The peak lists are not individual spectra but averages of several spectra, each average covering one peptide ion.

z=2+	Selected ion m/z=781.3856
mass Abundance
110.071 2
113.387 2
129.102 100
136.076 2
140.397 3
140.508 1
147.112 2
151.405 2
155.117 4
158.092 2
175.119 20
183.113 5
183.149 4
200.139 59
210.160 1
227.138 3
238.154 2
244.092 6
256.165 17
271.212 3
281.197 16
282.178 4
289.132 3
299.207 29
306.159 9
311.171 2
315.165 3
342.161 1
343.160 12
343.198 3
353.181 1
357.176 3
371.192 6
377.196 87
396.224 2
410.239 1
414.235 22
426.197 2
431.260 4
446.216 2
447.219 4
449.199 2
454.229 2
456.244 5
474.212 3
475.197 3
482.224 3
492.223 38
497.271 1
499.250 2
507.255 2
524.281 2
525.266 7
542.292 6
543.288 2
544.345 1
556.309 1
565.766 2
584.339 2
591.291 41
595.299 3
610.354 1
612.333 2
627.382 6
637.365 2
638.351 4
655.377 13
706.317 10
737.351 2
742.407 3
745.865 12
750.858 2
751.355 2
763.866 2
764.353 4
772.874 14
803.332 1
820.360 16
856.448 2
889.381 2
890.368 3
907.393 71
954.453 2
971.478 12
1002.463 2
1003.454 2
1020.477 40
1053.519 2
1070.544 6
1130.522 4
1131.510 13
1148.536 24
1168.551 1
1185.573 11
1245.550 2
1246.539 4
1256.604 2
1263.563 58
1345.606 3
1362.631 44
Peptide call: AKVDQLSNDVN[Deamidated]AMR
Posterior probability: 99%
Elemental formula: C63H108N20O24S | Intensity explained: 80% | Protein: Major outer membrane lipoprotein Lpp (lpp, P69776) | Location: 39-52 | Species: Escherichia coli
Ions assigned: y1-17 at 158.092 | y1 at 175.119 | b2-17 at 183.113 | b2 at 200.139 | internal DQ at 244.092 | a3 at 271.212 | b3-18 at 281.197 | b3-17 at 282.178 | y2-17 at 289.132 | b3 at 299.207 | y2 at 306.159 | internal LSN at 315.165 | internal VDQ at 343.160 | internal KVD at 343.198 | internal DQL at 357.176 | y3 at 377.196 | b4-18 at 396.224 | b4 at 414.235 | internal VDQL at 456.244 | y4-18 at 474.212 | y4-17 at 475.197 | y4 at 492.223 | b5-18 at 524.281 | b5-17 at 525.266 | b5 at 542.292 | b5 13C at 543.288 | y10-18^2+ at 565.766 | y5 at 591.291 | a6 at 627.382 | b6-18 at 637.365 | b6-17 at 638.351 | b6 at 655.377 | y6 at 706.317 | y13-17^2+ at 737.351 | b7 at 742.407 | y13^2+ at 745.865 | prec-17^2+ at 772.874 | y7-17 at 803.332 | y7 at 820.360 | b8 at 856.448 | y8-18 at 889.381 | y8-17 at 890.368 | y8 at 907.393 | b9-17 at 954.453 | b9 at 971.478 | y9-18 at 1002.463 | y9-17 at 1003.454 | y9 at 1020.477 | b10-17 at 1053.519 | b10 at 1070.544 | y10-18 at 1130.522 | y10-17 at 1131.510 | y10 at 1148.536 | b11-17 at 1168.551 | b11 at 1185.573 | y11-18 at 1245.550 | y11-17 at 1246.539 | b12 at 1256.604 | y11 at 1263.563 | y12-17 at 1345.606 | y12 at 1362.631

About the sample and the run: Sample origin: Escherichia coli. The method of fragmentation was HCD.